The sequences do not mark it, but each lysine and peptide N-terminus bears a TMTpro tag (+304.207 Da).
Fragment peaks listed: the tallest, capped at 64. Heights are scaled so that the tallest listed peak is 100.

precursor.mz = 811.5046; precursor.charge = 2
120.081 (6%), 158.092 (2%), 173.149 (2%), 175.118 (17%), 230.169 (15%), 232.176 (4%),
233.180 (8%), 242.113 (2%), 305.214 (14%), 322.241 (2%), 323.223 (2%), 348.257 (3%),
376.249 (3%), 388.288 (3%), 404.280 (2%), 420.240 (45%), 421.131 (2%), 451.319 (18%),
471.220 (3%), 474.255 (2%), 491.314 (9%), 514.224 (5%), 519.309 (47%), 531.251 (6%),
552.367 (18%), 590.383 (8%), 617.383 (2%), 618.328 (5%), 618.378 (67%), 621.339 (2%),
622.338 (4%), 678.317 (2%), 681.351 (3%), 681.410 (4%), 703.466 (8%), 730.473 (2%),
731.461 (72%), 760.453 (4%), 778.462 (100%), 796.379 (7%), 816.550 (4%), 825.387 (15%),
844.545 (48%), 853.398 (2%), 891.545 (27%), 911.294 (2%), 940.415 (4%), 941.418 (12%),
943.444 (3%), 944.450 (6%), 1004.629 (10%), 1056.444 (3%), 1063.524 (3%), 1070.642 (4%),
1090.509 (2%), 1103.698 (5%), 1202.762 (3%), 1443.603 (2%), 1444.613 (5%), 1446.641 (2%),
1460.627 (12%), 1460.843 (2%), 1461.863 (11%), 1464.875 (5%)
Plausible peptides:
1. DVVILPETK - 99%
PTMs: only the fixed ones; Mass error: -0.1 ppm; Explained intensity: 71%; Protein match: Microtubule-associated protein 4 (Map4, P27546); Position in protein: 487-495; Observed mass: 1620.995 Da
Assigned peaks:
m/z 451.32: y1
m/z 552.37: y2
m/z 681.41: y3
m/z 778.46: y4
m/z 891.55: y5
m/z 1004.63: y6
m/z 1103.70: y7
m/z 1202.76: y8
m/z 420.24: b1
m/z 519.31: b2
m/z 618.38: b3
m/z 731.46: b4
m/z 844.55: b5
m/z 1070.64: b7
m/z 760.45: y4-H2O
m/z 491.31: a2
m/z 590.38: a3
m/z 703.47: a4
m/z 816.55: a5
m/z 305.21: tag ion

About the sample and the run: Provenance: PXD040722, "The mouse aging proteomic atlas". Source organism: Mus musculus. Recorded for this sample: strain: C57BL/6J; genotype: wild type; mixed in run: ages 6, 15, 24 and 30 months. Digestion enzyme: trypsin. The peptides were measured on Orbitrap Fusion Lumos.